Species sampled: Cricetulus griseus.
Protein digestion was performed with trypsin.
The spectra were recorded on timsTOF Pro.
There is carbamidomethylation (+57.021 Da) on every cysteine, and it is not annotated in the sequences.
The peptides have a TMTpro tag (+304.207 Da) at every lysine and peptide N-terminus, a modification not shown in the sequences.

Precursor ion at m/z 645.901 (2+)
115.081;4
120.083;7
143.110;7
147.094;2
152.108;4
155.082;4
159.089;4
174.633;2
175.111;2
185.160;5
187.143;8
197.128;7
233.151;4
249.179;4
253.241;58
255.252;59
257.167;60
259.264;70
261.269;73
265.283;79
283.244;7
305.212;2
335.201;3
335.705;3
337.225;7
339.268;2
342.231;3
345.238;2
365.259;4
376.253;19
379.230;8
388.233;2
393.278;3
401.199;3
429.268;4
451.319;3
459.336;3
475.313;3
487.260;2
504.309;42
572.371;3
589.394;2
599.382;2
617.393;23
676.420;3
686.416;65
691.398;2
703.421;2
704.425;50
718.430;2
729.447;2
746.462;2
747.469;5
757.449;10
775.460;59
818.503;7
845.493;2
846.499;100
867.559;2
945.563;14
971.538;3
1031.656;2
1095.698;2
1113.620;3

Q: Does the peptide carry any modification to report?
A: No reportable modification.

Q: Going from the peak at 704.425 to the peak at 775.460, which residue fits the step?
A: For a gap of 71.035, the match is alanine (A), with residue mass 71.037.

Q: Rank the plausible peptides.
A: AQLSAAVLTL
Match confidence: very high

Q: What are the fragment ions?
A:
233.15,y2
305.21,cleaved tag
376.25,b1
504.31,b2
589.39,a3
599.38,b3-H2O
617.39,b3
686.42,b4-H2O
704.43,b4
747.47,a5
757.45,b5-H2O
775.46,b5
818.50,a6
846.50,b6
945.56,b7

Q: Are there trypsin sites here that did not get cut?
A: No missed cleavages.